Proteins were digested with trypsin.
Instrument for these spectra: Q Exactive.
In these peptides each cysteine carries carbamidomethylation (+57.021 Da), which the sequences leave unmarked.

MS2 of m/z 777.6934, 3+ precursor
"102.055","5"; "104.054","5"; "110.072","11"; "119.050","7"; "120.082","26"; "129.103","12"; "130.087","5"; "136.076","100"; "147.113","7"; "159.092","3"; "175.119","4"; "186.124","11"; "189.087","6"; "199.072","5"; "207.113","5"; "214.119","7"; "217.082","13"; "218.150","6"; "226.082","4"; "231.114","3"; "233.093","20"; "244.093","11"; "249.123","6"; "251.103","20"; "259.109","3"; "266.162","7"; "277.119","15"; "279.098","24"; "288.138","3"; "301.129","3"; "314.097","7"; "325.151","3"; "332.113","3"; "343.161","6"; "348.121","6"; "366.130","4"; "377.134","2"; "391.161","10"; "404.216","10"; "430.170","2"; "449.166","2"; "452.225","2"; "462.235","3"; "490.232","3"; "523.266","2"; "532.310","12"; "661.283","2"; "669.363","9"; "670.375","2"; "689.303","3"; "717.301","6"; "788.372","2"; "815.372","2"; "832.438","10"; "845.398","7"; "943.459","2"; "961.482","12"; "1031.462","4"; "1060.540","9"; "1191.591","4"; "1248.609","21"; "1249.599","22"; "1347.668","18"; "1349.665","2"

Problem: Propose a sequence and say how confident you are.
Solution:
1. YDSEFENVVGMVEYHKGEAK [99%]

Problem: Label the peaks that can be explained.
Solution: 147.113 [y1], 218.150 [y2], 404.216 [y4], 532.310 [y5], 669.363 [y6], 832.438 [y7], 961.482 [y8], 1060.540 [y9], 1191.591 [y10], 1248.609 [y11], 1347.668 [y12], 279.098 [b2], 366.130 [b3], 129.103 [y1-H2O], 130.087 [y1-NH3], 943.459 [y8-H2O], 348.121 [b3-H2O], 251.103 [a2], 186.124 [KG internal], 189.087 [SE-CO internal], 199.072 [SE-H2O internal], 214.119 [NV internal], 217.082 [SE internal], 226.082 [EN-H2O internal], 244.093 [EN internal], 249.123 [EF-CO internal], 259.109 [EF-H2O internal], 266.162 [HK internal], 277.119 [EF internal], 288.138 [VGM internal], 301.129 [YH internal], 325.151 [ENV-H2O internal], 343.161 [ENV internal], 391.161 [FEN internal], 430.170 [EYH internal], 452.225 [HKGE internal], 490.232 [FENV internal], 102.055 [immonium E], 104.054 [immonium M], 110.072 [immonium H], 120.082 [immonium F], 136.076 [immonium Y]

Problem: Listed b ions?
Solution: b2 and b3.

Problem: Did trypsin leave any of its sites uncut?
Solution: Count: 1. Location: after K16.

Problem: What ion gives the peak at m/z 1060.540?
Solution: The peak at m/z 1060.540 is assigned to y9, which represents the last 9 residues (VEYHKGEAK), charge 1+.

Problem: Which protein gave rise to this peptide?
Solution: Solute-binding protein family 5 domain-containing protein (HMPREF9195_01701, A0AA87NNS8, Treponema medium), residues 157 to 176.